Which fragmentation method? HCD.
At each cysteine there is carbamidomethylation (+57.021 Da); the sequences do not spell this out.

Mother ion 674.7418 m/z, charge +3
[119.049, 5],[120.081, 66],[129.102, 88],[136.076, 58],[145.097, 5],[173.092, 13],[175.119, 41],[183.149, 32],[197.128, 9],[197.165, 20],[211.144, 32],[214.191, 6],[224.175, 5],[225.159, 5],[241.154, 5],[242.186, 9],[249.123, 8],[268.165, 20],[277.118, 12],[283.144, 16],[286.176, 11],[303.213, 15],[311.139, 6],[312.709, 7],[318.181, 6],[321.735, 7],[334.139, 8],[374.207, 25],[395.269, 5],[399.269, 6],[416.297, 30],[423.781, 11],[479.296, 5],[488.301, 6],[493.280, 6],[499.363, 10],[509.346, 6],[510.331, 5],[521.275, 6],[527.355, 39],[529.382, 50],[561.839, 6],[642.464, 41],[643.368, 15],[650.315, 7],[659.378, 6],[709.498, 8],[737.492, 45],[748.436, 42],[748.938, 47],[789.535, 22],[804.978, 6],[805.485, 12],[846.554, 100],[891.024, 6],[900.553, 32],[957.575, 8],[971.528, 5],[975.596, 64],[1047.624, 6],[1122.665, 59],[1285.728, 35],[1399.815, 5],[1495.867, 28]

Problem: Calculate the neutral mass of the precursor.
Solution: 2021.204 Da, from (m/z − 1.00728) × 3.

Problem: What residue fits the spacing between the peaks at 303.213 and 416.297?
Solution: The difference is 113.084, which corresponds to leucine or isoleucine (L/I), residue mass 113.084.

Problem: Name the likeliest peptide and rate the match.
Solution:
#1 KITALPLYFEGFLLIKR 99%

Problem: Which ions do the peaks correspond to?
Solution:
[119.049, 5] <none>,[120.081, 66] <imm. F>,[129.102, 88] <none>,[136.076, 58] <imm. Y>,[145.097, 5] <internal TA-CO>,[173.092, 13] <internal TA>,[175.119, 41] <y1+>,[183.149, 32] <internal LP-CO>,[197.128, 9] <none>,[197.165, 20] <none>,[211.144, 32] <internal LP>,[214.191, 6] <a2+>,[224.175, 5] <b2-H2O+>,[225.159, 5] <b2-NH3+>,[241.154, 5] <none>,[242.186, 9] <b2+>,[249.123, 8] <internal FE-CO>,[268.165, 20] <internal ITA-H2O>,[277.118, 12] <internal FE>,[283.144, 16] <internal YF-CO>,[286.176, 11] <internal ITA>,[303.213, 15] <y2+>,[311.139, 6] <internal YF>,[312.709, 7] <b6++>,[318.181, 6] <internal GFL>,[321.735, 7] <y5++>,[334.139, 8] <internal FEG>,[374.207, 25] <internal PLY>,[395.269, 5] <y6++>,[399.269, 6] <y3-NH3+>,[416.297, 30] <y3+>,[423.781, 11] <y7++>,[479.296, 5] <y8-H2O++>,[488.301, 6] <y8++>,[493.280, 6] <none>,[499.363, 10] <a5+>,[509.346, 6] <b5-H2O+>,[510.331, 5] <b5-NH3+>,[521.275, 6] <internal PLYF>,[527.355, 39] <b5+>,[529.382, 50] <y4+>,[561.839, 6] <y9++>,[642.464, 41] <y5+>,[643.368, 15] <y10++>,[650.315, 7] <internal PLYFE>,[659.378, 6] <none>,[709.498, 8] <a7+>,[737.492, 45] <b7+>,[748.436, 42] <y12++>,[748.938, 47] <y12++ M+1>,[789.535, 22] <y6+>,[804.978, 6] <y13++>,[805.485, 12] <none>,[846.554, 100] <y7+>,[891.024, 6] <y15++>,[900.553, 32] <b8+>,[957.575, 8] <none>,[971.528, 5] <none>,[975.596, 64] <y8+>,[1047.624, 6] <b9+>,[1122.665, 59] <y9+>,[1285.728, 35] <y10+>,[1399.815, 5] <none>,[1495.867, 28] <y12+>

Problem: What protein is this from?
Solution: Signal-transducing adaptor protein 1 (STAP1, Q9ULZ2), residues 20 to 36.